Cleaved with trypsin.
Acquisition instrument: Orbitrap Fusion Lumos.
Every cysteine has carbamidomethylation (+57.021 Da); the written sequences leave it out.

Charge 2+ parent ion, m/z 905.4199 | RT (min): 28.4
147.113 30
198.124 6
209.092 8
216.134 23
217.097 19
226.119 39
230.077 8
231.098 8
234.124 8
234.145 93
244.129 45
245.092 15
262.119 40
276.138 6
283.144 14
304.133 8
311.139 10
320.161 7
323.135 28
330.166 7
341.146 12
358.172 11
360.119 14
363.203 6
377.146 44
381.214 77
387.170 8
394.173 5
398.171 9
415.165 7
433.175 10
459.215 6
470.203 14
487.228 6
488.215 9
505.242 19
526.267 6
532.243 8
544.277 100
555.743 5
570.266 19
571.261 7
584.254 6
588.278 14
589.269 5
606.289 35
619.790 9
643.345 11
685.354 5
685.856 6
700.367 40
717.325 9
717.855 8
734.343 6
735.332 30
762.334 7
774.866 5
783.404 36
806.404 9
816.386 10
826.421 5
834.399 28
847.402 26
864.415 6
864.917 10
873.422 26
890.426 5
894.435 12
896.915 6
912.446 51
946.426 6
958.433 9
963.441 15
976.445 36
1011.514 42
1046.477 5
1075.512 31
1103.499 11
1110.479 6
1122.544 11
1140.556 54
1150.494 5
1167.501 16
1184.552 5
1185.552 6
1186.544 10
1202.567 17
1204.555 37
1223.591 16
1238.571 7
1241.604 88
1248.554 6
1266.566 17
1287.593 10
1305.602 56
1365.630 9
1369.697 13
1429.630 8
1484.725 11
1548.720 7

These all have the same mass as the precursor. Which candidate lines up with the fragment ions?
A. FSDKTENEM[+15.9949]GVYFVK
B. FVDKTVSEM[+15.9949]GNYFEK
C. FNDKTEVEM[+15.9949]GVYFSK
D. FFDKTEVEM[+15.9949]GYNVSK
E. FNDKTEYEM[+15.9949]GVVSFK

C, i.e. FNDKTEVEM[+15.9949]GVYFSK. Matched b and y ion counts: 1 for A, 1 for B, 26 for C, 2 for D and 15 for E.

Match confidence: 0.99
Ion assignments: y1+ 147.113; y2+ 234.145; y3+ 381.214; y4+ 544.277; y5+ 643.345; y6+ 700.367; y7+ 847.402; y8+ 976.445; y9+ 1075.512; y10+ 1204.555; y11+ 1305.602; y13+ 1548.720; y13++ 774.866; b2+ 262.119; b3+ 377.146; b4+ 505.242; b5+ 606.289; b6+ 735.332; b7+ 834.399; b8+ 963.441; b9+ 1110.479; b9++ 555.743; b10+ 1167.501; b10++ 584.254; b11+ 1266.566; b12+ 1429.630; y2-H2O+ 216.134; y3-H2O+ 363.203; y4-H2O+ 526.267; y7-CH4SO+ 783.404; y8-CH4SO+ 912.446; y8-H2O+ 958.433; y9-CH4SO+ 1011.514; y10-CH4SO+ 1140.556; y10-H2O+ 1186.544; y11-CH4SO+ 1241.604; y11-H2O+ 1287.593; y12-CH4SO+ 1369.697; y13-CH4SO+ 1484.725; b2-NH3+ 245.092; b3-NH3+ 360.119; b4-H2O+ 487.228; b4-NH3+ 488.215; b5-H2O+ 588.278; b6-H2O+ 717.325; b7-H2O+ 816.386; b9-CH4SO+ 1046.477; b10-CH4SO+ 1103.499; b11-CH4SO+ 1202.567; b11-H2O+ 1248.554; b12-CH4SO+ 1365.630; a2+ 234.124; a7+ 806.404; a11+ 1238.571; precursor-CH4SO++ 873.422; precursor-NH3++ 896.915; internal ND 230.077; internal TE 231.098; internal DK 244.129; internal YF-CO 283.144; internal M[+15.9949]GV 304.133; internal YF 311.139; internal GVY 320.161; internal TEV 330.166; internal NDK 358.172; internal YFS 398.171; internal VEM[+15.9949]G 433.175